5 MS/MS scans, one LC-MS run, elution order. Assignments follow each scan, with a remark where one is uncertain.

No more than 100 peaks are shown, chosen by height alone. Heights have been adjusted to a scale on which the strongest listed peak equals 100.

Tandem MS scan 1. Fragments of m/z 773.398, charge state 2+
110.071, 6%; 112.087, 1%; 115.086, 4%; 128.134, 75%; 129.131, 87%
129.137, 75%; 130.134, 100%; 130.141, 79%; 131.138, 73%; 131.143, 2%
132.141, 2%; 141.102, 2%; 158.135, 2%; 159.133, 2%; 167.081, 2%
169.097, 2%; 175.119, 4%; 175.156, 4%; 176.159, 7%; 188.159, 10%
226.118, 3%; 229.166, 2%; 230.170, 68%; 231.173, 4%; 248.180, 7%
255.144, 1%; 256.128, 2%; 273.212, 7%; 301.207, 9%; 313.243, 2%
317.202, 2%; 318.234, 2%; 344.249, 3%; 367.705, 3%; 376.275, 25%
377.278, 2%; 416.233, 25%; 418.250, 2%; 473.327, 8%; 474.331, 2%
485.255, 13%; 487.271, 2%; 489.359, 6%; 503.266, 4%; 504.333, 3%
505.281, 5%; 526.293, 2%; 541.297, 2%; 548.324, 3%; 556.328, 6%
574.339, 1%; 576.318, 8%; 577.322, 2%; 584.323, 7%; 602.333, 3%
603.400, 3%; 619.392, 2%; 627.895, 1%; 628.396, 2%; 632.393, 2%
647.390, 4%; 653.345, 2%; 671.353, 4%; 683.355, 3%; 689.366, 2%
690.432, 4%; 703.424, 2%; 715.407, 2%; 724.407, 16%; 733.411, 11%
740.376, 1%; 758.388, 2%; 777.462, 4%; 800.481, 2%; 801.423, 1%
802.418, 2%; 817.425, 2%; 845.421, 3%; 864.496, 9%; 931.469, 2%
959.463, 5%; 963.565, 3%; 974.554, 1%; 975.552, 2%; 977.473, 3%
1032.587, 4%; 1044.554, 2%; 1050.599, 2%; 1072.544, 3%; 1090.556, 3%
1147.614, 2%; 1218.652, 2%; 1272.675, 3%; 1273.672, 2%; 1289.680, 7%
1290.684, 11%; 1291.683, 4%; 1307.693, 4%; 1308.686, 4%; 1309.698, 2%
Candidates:
- (tmt)-ADS(ph)VSSSNIK(tmt) 0.90
- (tmt)-ADSVS(ph)SSNIK(tmt) 0.05
These differ only in where the modification sits.
Intensity explained: 77%
Cleavages seen: 9 of 9
Organism: Homo sapiens
What each peak is, assuming the first:
130.134  tag reporter
129.131  tag reporter
130.141  tag reporter
128.134  tag reporter
129.137  tag reporter
131.138  tag reporter
230.170  intact tag
416.233  b_2
376.275  y_1
724.407  p-H3PO4++
485.255  b_3-H3PO4
301.207  b_1
864.496  y_6
273.212  a_1
584.323  b_4-H3PO4
489.359  y_2
959.463  b_8-H3PO4
1032.587  y_8-H3PO4
690.432  y_4
231.173  intact tag 13C
777.462  y_5
671.353  b_5-H3PO4
963.565  y_7
603.400  y_3
1072.544  b_9-H3PO4
845.421  b_7-H3PO4
131.143  tag reporter
758.388  b_6-H3PO4
132.141  tag reporter 13C
1147.614  y_9-H3PO4
377.278  y_1 13C

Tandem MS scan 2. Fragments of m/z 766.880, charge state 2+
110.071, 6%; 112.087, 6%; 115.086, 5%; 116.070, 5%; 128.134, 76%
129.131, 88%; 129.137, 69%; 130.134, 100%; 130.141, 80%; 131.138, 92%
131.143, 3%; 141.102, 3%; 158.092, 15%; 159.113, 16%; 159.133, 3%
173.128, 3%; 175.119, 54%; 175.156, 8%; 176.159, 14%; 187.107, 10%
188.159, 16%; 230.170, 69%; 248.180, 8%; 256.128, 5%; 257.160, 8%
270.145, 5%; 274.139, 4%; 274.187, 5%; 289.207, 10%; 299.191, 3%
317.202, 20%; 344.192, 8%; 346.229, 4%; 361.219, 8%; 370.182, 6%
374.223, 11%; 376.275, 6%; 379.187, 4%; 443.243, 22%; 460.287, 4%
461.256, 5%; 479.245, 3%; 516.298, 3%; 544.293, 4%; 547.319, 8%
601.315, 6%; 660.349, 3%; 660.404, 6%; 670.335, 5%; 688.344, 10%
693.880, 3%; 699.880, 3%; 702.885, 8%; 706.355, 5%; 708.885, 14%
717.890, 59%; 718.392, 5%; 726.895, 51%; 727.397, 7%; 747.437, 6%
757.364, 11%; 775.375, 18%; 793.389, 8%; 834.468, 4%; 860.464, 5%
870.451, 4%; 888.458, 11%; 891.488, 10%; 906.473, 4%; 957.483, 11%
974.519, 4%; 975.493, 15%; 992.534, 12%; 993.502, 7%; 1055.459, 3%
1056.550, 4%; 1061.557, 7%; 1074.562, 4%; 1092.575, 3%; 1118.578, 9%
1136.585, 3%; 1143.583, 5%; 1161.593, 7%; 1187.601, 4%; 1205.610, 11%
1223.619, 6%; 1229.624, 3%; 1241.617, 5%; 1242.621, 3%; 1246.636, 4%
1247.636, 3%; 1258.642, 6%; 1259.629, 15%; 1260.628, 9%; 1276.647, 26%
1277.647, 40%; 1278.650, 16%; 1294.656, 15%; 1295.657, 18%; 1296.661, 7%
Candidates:
- (tmt)-SGS(ph)TGSSLSVSVR 0.60
- (tmt)-SGST(ph)GSSLSVSVR 0.35
These differ only in where the modification sits.
Organism: Homo sapiens
What each peak is, assuming the first:
130.134  tag reporter
131.138  tag reporter
129.131  tag reporter
130.141  tag reporter
128.134  tag reporter
129.137  tag reporter
230.170  intact tag
717.890  p-H3PO4++
175.119  y_1
443.243  b_3-H3PO4
317.202  b_1
775.375  b_7-H3PO4
159.113  internal SV-CO
975.493  b_9-H3PO4
158.092  y_1-NH3
992.534  y_10
374.223  b_2
888.458  b_8-H3PO4
187.107  internal SV
289.207  a_1
891.488  y_9
688.344  b_6-H3PO4
1118.578  y_12-H3PO4
547.319  y_5
257.160  y_2-NH3
344.192  y_3-NH3
361.219  y_3
1161.593  b_11-H3PO4
1061.557  y_11-H3PO4
601.315  b_5-H3PO4
112.087  R-NH3 immonium
747.437  y_7
660.404  y_6
256.128  internal SVS-H2O
274.187  y_2
718.392  p-H3PO4++ 13C
460.287  y_4
346.229  a_2
974.519  y_10-H2O
1074.562  b_10-H3PO4
544.293  b_4-H3PO4
274.139  internal SVS
834.468  y_8
131.143  tag reporter
1055.459  b_9-H2O

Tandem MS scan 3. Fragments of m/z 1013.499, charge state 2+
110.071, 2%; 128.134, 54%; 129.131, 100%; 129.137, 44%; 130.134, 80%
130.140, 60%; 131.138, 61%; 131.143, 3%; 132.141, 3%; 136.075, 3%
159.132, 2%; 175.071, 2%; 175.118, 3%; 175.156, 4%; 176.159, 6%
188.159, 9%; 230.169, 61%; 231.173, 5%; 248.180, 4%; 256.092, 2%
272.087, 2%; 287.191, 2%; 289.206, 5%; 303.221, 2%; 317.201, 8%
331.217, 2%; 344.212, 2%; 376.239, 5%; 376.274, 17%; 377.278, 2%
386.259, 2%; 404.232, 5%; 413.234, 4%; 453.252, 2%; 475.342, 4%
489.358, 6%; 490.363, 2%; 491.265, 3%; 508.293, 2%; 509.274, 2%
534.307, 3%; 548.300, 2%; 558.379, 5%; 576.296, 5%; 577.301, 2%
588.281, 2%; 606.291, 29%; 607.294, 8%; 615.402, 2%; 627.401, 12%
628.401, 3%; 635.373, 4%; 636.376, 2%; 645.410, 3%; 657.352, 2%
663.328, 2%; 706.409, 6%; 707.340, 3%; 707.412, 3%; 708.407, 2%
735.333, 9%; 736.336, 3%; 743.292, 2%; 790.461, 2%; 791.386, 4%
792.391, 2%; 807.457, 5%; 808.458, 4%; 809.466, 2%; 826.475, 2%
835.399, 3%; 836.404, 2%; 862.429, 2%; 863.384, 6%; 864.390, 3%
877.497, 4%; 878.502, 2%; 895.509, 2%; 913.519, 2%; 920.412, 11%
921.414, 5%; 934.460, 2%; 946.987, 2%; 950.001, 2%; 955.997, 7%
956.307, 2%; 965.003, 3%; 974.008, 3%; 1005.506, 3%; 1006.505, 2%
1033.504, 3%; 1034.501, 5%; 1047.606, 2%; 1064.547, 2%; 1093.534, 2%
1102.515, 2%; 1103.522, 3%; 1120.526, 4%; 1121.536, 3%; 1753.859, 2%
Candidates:
- (tmt)-SSSDEQGLSYSS(ph)LK(tmt) 0.70
- (tmt)-SSSDEQGLSYS(ph)SLK(tmt) 0.20
These differ only in where the modification sits.
Organism: Homo sapiens
What each peak is, assuming the first:
129.131  tag reporter
130.134  tag reporter
131.138  tag reporter
230.169  intact tag
130.140  tag reporter
128.134  tag reporter
129.137  tag reporter
606.291  b_4
376.274  y_1
920.412  b_7
735.333  b_5
607.294  b_4 13C
317.201  b_1
863.384  b_6
489.358  y_2
558.379  y_3-H3PO4
231.173  intact tag 13C
921.414  b_7 13C
404.232  b_2
289.206  a_1
376.239  a_2
1120.526  b_9
645.410  y_4-H3PO4
131.143  tag reporter
136.075  Y immonium
736.336  b_5 13C
864.390  b_6 13C
1033.504  b_8
1005.506  a_8
707.340  a_5
132.141  tag reporter 13C
491.265  b_3
835.399  a_6
1103.522  b_9-H2O 13C
1121.536  b_9 13C
1102.515  b_9-H2O
1006.505  a_8 13C
895.509  y_6-H3PO4
490.363  y_2 13C
836.404  a_6 13C
377.278  y_1 13C
588.281  b_4-H2O

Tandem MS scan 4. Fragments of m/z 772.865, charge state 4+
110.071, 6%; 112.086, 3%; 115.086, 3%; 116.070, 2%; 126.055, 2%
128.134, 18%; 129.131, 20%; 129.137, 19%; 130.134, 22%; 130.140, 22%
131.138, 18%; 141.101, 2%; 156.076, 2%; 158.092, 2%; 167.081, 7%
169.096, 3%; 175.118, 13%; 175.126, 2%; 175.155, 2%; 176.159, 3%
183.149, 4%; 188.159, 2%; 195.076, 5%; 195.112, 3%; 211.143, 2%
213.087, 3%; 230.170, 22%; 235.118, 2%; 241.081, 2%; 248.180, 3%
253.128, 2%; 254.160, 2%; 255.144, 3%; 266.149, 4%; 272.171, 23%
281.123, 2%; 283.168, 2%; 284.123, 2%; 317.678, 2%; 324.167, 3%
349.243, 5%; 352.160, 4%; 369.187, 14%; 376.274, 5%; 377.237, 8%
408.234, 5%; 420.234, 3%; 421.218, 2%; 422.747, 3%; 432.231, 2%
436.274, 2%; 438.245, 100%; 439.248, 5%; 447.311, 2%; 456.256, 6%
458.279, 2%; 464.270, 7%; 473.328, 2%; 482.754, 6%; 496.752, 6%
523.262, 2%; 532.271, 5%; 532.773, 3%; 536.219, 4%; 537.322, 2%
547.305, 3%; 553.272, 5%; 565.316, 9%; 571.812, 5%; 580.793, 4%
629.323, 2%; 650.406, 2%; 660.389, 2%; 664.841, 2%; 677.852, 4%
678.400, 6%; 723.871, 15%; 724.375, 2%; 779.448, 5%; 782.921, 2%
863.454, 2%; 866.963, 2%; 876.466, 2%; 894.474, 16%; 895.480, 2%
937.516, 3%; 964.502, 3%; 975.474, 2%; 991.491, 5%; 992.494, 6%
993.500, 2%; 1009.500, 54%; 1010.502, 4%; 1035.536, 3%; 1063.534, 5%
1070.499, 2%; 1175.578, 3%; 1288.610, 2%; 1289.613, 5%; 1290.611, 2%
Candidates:
- (tmt)-RDFTNEAPPAPLPDASAS(ph)PLS(ph)PHRR 0.75
- (tmt)-RDFTNEAPPAPLPDAS(ph)ASPLS(ph)PHRR 0.15
These differ only in where the modification sits.
Organism: Homo sapiens
What each peak is, assuming the first:
230.170  intact tag
130.134  tag reporter
130.140  tag reporter
129.131  tag reporter
129.137  tag reporter
131.138  tag reporter
128.134  tag reporter
175.118  y_1
496.752  b_6++
992.494  b_6
110.071  H immonium
1063.534  b_7
532.271  b_7++
580.793  b_8++
1035.536  a_7
112.086  R-NH3 immonium
422.747  y_7-H3PO4++
964.502  a_6
532.773  b_7++ 13C
283.168  y_4++
432.231  b_5++
863.454  b_5
664.841  b_10++
523.262  b_7-H2O++
317.678  y_5-H3PO4++
993.500  b_6 13C
629.323  b_9++
975.474  b_6-NH3
158.092  y_1-NH3

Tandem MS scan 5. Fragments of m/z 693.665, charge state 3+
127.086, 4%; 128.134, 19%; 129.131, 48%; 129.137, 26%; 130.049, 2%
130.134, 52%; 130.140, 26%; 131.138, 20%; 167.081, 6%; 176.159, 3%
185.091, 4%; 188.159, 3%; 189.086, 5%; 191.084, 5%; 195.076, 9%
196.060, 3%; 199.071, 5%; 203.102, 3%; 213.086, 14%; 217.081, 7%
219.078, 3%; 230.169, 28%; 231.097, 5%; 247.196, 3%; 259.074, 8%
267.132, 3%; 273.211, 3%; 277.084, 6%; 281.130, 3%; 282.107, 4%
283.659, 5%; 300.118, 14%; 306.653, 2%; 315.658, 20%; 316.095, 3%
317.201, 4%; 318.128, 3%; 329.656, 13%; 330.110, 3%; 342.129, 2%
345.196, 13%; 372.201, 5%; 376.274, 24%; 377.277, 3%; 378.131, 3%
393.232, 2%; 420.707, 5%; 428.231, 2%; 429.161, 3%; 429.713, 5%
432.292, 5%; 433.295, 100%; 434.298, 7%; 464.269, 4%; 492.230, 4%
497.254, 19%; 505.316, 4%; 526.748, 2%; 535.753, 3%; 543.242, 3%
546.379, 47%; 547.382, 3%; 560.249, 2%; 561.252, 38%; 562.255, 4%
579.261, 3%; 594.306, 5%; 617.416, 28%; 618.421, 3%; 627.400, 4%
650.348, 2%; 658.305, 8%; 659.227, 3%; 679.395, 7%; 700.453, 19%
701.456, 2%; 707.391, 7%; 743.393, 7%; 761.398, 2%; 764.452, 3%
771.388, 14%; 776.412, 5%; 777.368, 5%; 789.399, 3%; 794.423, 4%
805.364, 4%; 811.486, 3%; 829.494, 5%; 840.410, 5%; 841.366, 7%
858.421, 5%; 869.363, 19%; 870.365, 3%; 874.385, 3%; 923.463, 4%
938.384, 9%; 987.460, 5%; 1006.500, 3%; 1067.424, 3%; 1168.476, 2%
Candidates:
- (tmt)-DM(ox)S(ph)PLSETEM(ox)ALGK(tmt) 0.99
Intensity explained: 75%
Cleavages seen: 9 of 13
Organism: Homo sapiens
What each peak is:
433.295  y_2
130.134  tag reporter
129.131  tag reporter
546.379  y_3
561.252  b_3-H3PO4
230.169  intact tag
617.416  y_4
130.140  tag reporter
129.137  tag reporter
376.274  y_1
131.138  tag reporter
869.363  b_5
700.453  y_5-CH4SO
128.134  tag reporter
213.086  internal ET-H2O
300.118  internal SET-H2O
771.388  b_5-H3PO4
345.196  b_1
938.384  b_6-H2O
259.074  internal EM(ox)-H2O
658.305  b_4-H3PO4
434.298  y_2 13C
217.081  internal SE
841.366  a_5
277.084  internal EM(ox)
231.097  internal ET
191.084  internal M(ox)A-CO
199.071  internal SE-H2O
858.421  b_6-H3PO4
829.494  y_6-CH4SO
987.460  b_7-H3PO4
189.086  internal SE-CO
562.255  b_3-H3PO4 13C
492.230  b_2
805.364  b_5-CH4SO
317.201  a_1
219.078  internal M(ox)A
378.131  internal TEM(ox)
764.452  y_5
203.102  internal ET-CO
547.382  y_3 13C
318.128  internal SET
659.227  b_3
377.277  y_1 13C
618.421  y_4 13C
870.365  b_5 13C
1067.424  b_7-H2O
701.456  y_5-CH4SO 13C
428.231  b_2-CH4SO
1168.476  b_8-H2O

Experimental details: Sample from Homo sapiens. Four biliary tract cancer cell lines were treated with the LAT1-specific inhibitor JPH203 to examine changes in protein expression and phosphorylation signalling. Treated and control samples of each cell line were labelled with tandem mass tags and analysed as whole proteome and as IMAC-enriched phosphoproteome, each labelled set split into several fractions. Sample details: strain: KKU-100; material: biliary tract cancer cells; extract: IMAC phosphopeptide enrichment. Digest: trypsin. Data were collected on Q Exactive.